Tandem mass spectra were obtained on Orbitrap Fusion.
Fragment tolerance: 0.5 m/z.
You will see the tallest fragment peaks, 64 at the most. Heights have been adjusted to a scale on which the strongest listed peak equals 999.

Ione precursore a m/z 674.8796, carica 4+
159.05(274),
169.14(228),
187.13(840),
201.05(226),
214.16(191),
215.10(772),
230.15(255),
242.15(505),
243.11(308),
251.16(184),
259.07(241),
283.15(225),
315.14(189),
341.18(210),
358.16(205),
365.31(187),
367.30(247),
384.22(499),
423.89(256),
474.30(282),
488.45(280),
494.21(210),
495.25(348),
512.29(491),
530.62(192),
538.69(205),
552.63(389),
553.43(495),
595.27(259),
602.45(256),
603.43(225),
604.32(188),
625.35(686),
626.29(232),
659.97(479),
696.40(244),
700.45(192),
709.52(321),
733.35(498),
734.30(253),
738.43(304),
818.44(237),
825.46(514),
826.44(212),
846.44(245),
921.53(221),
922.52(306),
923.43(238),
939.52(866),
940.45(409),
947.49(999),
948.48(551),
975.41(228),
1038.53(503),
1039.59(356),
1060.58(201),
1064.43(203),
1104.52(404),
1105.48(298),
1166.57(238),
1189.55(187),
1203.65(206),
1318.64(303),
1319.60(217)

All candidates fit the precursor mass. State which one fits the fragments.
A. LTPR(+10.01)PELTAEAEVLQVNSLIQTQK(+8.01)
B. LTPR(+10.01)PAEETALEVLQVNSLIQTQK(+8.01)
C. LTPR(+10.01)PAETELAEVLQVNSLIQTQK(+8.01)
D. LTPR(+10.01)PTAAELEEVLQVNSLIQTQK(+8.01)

Answer: D

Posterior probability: 99%
Interpreted peaks: 283.15 y2, 384.22 y3, 512.29 y4, 625.35 y5, 738.43 y6, 825.46 y7, 939.52 y8, 1038.53 y9, 1166.57 y10, 975.41 y17²⁺, 215.10 b2, 818.44 b8, 947.49 b9, 474.30 b9²⁺, 1060.58 b10, 1189.55 b11, 595.27 b11²⁺, 1318.64 b12, 659.97 b12²⁺, 709.52 b13²⁺, 494.21 y4-H2O, 495.25 y4-NH3, 921.53 y8-H2O, 922.52 y8-NH3, 700.45 b13-H2O²⁺, 187.13 a2, 626.29 y5 M+1, 826.44 y7 M+1, 940.45 y8 M+1, 948.48 b9 M+1, 1039.59 y9 M+1, 1319.60 b12 M+1